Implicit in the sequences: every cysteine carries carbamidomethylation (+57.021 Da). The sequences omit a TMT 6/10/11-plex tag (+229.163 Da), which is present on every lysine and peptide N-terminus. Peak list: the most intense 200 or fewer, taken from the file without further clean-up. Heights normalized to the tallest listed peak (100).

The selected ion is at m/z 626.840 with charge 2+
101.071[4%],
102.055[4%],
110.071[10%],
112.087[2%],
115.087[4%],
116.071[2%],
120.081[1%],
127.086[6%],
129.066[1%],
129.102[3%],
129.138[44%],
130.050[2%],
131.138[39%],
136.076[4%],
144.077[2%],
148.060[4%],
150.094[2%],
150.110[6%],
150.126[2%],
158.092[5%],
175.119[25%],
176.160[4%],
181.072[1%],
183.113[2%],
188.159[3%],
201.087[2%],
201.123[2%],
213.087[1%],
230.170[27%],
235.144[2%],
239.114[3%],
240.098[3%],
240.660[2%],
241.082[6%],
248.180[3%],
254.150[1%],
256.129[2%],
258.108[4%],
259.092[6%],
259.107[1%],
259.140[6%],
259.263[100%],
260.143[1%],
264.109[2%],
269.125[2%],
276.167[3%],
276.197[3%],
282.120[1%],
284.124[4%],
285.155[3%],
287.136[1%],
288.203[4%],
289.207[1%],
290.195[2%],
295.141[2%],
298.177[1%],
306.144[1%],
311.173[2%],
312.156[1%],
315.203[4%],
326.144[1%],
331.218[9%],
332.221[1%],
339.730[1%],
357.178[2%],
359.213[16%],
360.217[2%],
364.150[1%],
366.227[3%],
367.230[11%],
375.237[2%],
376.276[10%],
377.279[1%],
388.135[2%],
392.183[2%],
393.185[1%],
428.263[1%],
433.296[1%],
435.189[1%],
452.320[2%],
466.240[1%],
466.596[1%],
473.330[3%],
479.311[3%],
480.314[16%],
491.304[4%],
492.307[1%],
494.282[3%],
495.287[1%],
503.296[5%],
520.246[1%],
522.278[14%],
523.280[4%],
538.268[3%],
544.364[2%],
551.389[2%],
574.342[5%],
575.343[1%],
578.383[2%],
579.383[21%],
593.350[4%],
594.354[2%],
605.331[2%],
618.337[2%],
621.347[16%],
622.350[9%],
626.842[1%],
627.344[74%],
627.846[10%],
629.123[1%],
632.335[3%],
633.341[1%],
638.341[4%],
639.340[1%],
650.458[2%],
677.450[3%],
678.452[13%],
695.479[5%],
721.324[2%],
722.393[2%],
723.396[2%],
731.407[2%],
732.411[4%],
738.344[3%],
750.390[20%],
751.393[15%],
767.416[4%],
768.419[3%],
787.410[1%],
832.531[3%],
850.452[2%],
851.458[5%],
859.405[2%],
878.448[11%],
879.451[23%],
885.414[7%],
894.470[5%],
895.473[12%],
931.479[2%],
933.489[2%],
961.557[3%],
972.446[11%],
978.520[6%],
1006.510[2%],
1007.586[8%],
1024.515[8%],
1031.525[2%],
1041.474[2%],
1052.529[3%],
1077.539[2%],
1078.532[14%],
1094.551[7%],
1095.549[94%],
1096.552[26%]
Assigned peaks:
y1 +R: 175.12
y2 +T: 276.17
y3 +V: 375.24
y4 +Q: 503.30
y5 +E: 632.34
y6 +V: 731.41
y7 +Y: 894.47
b1 +E: 359.21
b2 +Y: 522.28
b3 +V: 621.35
b4 +E: 750.39
b5 +Q: 878.45
y1-NH3: 158.09
y2-NH3: 259.14
a1: 331.22
a2: 494.28
a3: 593.35
a4: 722.39
a5: 850.45
prec(2+): 626.84
int(VEQ): 357.18
int(YVE): 392.18
int(YVEQ): 520.25
Imm-Q: 101.07
Imm-E: 102.06
Imm-R-NH3: 112.09
Imm-Y: 136.08
whole tag: 230.17
reporter: 129.14
reporter: 131.14
y2-NH3 13C: 260.14
a1 13C: 332.22
b1 13C: 360.22
int(YVE) 13C: 393.19
a2 13C: 495.29
b2 13C: 523.28
a3 13C: 594.35
b3 13C: 622.35
y5 13C: 633.34
a4 13C: 723.40
b4 13C: 751.39
Top hit: EYVEQVTR (confidence 99%)
Formula: C52[13C]4H90N13[15N]O18
Matched intensity: 31%
Bonds covered: 7 of 7
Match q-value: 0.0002
From protein: Probable hydrolase YhcX (yhcX, P54608)
Observed mass: 1251.665 Da
Order not fixed by the main ion series: none

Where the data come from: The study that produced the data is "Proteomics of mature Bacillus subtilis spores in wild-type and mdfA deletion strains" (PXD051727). Organism: Bacillus subtilis PY79. Sample details: strain: PY79; material: mature spores; extract: high pH reversed-phase peptide fraction; fraction: 1. The sample was digested using trypsin. Acquisition instrument: Orbitrap Fusion.